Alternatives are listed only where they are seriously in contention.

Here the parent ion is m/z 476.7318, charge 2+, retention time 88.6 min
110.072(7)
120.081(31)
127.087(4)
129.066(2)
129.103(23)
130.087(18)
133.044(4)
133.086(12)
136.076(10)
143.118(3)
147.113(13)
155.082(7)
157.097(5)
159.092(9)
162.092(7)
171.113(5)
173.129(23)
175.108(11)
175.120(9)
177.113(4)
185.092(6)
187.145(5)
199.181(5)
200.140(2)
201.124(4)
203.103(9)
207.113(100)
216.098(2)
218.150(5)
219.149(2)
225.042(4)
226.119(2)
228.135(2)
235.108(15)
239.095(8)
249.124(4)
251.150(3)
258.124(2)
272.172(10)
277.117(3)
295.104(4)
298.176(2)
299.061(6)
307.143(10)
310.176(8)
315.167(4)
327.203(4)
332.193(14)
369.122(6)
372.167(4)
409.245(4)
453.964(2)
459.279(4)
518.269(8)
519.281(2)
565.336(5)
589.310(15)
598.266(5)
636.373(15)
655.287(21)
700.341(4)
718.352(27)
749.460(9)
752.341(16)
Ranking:
#1 SFEAWNAK 99%
Modified residues: none
Formula: C44H61N11O13
Monoisotopic mass: 951.4450 Da
Explained intensity: 51%
Cleavages seen: 6 of 7
Protein match: General transcription factor II-I (GTF2I, P78347)
Neutral mass: 951.449 Da
Stretches of unproven order: S1-F2
Matched peaks: y1+ = 147.113 | y2+ = 218.150 | y3+ = 332.193 | y4+ = 518.269 | y5+ = 589.310 | y6+ = 718.352 | b2+ = 235.108 | y1-H2O+ = 129.103 | y1-NH3+ = 130.087 | y2-H2O+ = 200.140 | y2-NH3+ = 201.124 | y3-NH3+ = 315.167 | y6-H2O+ = 700.341 | a2+ = 207.113 | int. FE-CO = 249.124 | int. AW = 258.124 | int. FE = 277.117 | int. AWN = 372.167 | F immonium = 120.081 | W immonium = 159.092

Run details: Material from Homo sapiens was analysed. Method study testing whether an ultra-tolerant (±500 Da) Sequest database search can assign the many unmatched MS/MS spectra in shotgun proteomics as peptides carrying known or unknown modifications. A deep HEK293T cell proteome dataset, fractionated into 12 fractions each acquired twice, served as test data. Sample conditions: strain: HEK293T; material: cells; method: Q Exactive, data-dependent MS/MS. Note that fragmentation was by HCD.